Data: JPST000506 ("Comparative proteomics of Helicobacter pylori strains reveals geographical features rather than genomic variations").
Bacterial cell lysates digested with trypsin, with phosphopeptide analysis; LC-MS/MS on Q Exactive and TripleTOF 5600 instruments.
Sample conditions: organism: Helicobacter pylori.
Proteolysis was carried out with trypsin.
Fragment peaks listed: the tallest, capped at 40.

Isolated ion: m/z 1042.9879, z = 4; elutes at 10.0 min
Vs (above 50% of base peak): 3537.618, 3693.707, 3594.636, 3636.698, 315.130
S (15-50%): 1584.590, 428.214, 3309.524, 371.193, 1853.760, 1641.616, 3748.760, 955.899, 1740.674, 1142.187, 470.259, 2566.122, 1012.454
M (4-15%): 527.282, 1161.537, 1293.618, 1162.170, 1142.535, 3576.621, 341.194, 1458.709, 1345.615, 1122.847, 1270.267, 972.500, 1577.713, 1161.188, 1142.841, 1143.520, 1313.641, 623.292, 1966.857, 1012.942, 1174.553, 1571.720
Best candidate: [Carbamidomethyl]-GAEIVLDGVEYMVLELEDILGIVSSGSC[Carbamidomethyl]C[Carbamidomethyl]HTDNHDHK
Confidence: 35%
What each peak is: b3 315.130 | b4 428.214 | b5 527.282 | y17^2 955.899 | y14 1641.616 | y15 1740.674 | y16 1853.760